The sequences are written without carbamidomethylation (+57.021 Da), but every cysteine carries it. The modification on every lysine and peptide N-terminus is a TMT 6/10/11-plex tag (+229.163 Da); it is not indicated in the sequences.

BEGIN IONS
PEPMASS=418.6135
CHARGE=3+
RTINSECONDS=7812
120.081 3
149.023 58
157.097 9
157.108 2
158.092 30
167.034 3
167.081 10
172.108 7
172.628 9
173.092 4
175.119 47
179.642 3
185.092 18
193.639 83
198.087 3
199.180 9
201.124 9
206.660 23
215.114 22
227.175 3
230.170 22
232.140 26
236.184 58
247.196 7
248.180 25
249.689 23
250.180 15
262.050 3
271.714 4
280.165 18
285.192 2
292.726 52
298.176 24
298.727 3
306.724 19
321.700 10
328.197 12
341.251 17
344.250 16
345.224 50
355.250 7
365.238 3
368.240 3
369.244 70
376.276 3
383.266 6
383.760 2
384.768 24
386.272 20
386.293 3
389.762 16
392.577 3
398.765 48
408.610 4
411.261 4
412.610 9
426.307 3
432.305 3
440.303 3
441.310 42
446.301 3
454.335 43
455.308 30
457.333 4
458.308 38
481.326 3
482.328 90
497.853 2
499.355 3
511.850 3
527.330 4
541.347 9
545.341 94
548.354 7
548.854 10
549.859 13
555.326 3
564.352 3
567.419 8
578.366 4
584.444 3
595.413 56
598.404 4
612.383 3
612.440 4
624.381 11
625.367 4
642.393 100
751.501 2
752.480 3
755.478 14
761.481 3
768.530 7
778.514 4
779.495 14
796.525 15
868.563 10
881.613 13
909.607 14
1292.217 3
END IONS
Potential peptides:
  RLLPSLIGR (high)
Modified residues: only the fixed ones | Chemical formula: C54[13C]4H105N16[15N]O13 | Precursor error: +0.4 ppm | Matched intensity: 63% | Bonds covered: 8 of 8 | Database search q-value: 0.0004 | Precursor neutral mass: 1252.819 Da
Ion assignments: y6 (642.393), y5 (545.341), b2-NH3 (482.328), b1++ (193.639), b3-NH3 (595.413), y3 (345.224), b5++ (398.765), y1 (175.119), y4 (458.308), y1-NH3 (158.092), b6++ (455.308), y2 (232.140), LPS internal (298.176), y2-NH3 (215.114), cleaved tag (230.170), b1 (386.272), b3++ (306.724), LPS-H2O internal (280.165), PS internal (185.092), b5-H2O++ (389.762), b5 (796.525), b2++ (250.180), b5-NH3 (779.495), b6 (909.607), y7 (755.478), a6 (881.613), y3-NH3 (328.197), y6-H2O (624.381), y8 (868.563), y6++ (321.700), PS-H2O internal (167.081), PS-CO internal (157.097), prec-H2O+++ (412.610), SL internal (201.124), LL-CO internal (199.180), b4++ (355.250), a5 (768.530), y5-H2O (527.330), b5-H2O (778.514), LLPS internal (411.261), y6-NH3 (625.367), b3 (612.440), b2 (499.355), a3 (584.444), b6-H2O++ (446.301), b7++ (511.850), LL internal (227.175), y1-H2O (157.108)

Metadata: Taxonomy: Homo sapiens. Conditions of this sample: material: lung tissue; clinical group: never-smoker lung adenocarcinoma without EGFR or ALK alteration; extract: tryptic peptides, high-pH reversed-phase fraction, global proteome; fraction: 2. The sample was digested using trypsin. Note that the data were acquired on Q Exactive with HCD fragmentation.